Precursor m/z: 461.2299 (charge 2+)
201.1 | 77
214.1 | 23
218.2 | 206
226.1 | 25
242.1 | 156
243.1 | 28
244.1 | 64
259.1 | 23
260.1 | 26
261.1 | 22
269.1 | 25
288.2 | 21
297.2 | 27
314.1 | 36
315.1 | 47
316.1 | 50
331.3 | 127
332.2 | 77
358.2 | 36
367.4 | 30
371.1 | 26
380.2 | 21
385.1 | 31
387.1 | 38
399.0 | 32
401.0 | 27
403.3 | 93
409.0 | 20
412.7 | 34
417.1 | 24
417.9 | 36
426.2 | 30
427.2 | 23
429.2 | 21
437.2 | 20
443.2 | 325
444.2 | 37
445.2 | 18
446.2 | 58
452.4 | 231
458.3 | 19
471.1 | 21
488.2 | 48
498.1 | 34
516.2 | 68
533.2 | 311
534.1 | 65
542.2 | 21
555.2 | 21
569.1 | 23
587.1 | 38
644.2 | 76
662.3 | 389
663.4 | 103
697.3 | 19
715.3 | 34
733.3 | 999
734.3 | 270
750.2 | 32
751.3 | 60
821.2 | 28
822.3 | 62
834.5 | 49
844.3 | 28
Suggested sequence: STAESDLAK
Posterior probability: 0.99
Alternative assignments: none found
Calculated monoisotopic mass: 920.4451 Da; Error: +0.2 ppm; Intensity explained: 61%; Backbone bonds with an ion: 6 of 8; Species: Bacillus subtilis
Peak identities: y2+ 218.2, y3+ 331.3, y4+ 446.2, y5+ 533.2, y6+ 662.3, y7+ 733.3, b3+ 260.1, y2-NH3+ 201.1, y4-NH3+ 429.2, y7-H2O+ 715.3, b3-H2O+ 242.1, b4-H2O+ 371.1, p-H2O++ 452.4, y5+ isotope 534.1, y6+ isotope 663.4, y7+ isotope 734.3

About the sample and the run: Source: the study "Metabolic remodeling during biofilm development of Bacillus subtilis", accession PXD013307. Derived from Bacillus subtilis subsp. subtilis NCIB 3610 = ATCC 6051 = DSM 10. Conditions of this sample: strain: NCIB 3610; material: pellicle biofilm cells; time: 32 h. The digestion used trypsin. The fragmentation method was HCD. The fragment scans are low resolution (about ±0.5 m/z).